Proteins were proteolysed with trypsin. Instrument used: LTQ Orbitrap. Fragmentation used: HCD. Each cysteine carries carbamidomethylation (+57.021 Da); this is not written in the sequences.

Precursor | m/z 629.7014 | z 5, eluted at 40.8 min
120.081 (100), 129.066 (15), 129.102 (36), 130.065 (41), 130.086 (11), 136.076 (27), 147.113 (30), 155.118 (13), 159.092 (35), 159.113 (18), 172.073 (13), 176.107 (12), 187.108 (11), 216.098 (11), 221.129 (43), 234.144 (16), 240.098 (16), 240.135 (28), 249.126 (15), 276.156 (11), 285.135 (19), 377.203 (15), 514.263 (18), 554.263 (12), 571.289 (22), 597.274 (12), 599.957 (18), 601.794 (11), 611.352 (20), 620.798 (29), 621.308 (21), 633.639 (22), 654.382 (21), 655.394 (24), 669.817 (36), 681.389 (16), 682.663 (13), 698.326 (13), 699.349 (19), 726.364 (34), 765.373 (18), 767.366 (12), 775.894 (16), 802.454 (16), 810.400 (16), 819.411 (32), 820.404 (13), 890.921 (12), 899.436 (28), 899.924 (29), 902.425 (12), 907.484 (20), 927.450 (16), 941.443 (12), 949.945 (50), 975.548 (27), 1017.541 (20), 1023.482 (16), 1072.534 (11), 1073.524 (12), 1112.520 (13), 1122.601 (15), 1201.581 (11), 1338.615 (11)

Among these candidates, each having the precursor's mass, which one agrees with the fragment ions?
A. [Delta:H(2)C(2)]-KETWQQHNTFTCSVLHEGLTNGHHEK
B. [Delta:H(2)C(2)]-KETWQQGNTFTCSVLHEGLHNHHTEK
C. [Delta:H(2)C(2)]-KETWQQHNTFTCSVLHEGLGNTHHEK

B, i.e. [Delta:H(2)C(2)]-KETWQQGNTFTCSVLHEGLHNHHTEK. Matched b and y ions by option: 5 for A, 22 for B and 6 for C.

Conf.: high, 85%
Fragment assignments:
147.113 → y1
276.156 → y2
377.203 → y3
514.263 → y4
765.373 → y6
902.425 → y7
1072.534 → y9
1201.581 → y10
1338.615 → y11
669.817 → y11^2
726.364 → y12^2
775.894 → y13^2
819.411 → y14^2
899.436 → y15^2
599.957 → y15^3
949.945 → y16^2
633.639 → y16^3
1023.482 → y17^2
682.663 → y17^3
155.118 → b1
571.289 → b4
699.349 → b5
129.102 → y1-18
130.086 → y1-17
249.126 → y4-17^2
810.400 → y14-18^2
890.921 → y15-17^2
941.443 → y16-17^2
554.263 → b4-17
159.113 → internal SV-28
172.073 → internal GN
187.108 → internal SV
216.098 → internal NT
120.081 → imm. F
159.092 → imm. W